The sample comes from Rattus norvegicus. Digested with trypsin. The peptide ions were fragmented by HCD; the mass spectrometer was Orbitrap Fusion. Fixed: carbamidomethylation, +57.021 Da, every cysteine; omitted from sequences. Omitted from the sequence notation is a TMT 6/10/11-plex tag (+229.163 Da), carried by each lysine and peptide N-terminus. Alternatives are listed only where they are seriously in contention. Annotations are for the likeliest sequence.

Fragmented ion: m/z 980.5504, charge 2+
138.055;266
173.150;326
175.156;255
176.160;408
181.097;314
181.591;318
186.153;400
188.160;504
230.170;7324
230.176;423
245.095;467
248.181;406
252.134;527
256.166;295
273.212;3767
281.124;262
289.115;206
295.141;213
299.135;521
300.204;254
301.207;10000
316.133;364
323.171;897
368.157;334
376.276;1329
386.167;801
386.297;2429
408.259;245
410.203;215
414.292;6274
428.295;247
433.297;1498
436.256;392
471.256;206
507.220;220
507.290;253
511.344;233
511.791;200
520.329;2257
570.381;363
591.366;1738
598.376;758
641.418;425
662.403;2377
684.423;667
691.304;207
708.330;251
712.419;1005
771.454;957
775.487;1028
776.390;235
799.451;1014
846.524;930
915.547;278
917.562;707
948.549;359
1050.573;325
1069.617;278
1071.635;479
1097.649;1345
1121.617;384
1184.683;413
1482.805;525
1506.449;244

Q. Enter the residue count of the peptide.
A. 16 residues long.

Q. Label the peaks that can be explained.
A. 301.207 b1 | 230.170 cleaved tag | 414.292 b2 | 273.212 a1 | 386.297 a2 | 662.403 y5 | 520.329 y3 | 591.366 y4 | 433.297 y2 | 1097.649 y10-CH4SO | 376.276 y1 | 775.487 y6 | 799.451 b6 | 712.419 b5 | 771.454 a6 | 846.524 y7 | 386.167 int PSNS | 598.376 b4 | 917.562 y8 | 684.423 a5 | 1482.805 y14-CH4SO | 299.135 int PSN | 245.095 int PM(+15.99) | 1184.683 y11-CH4SO | 1121.617 b10-CH4SO | 316.133 int PM(+15.99)A | 570.381 a4 | 948.549 precursor-CH4SO(2+) | 1050.573 b9-CH4SO | 256.166 int AAL | 281.124 int PSN-H2O | 511.344 b3 | 289.115 int SNS

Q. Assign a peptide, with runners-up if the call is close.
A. ALPSNSPM(+15.99)AALAASGK
Est. probability: 99%

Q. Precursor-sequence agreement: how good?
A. Referenced to the computed m/z of 980.5505, the error is -0.1 ppm.

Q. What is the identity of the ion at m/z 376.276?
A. Ion y1 is the peak at m/z 376.276: the last residue (K), charge 1+.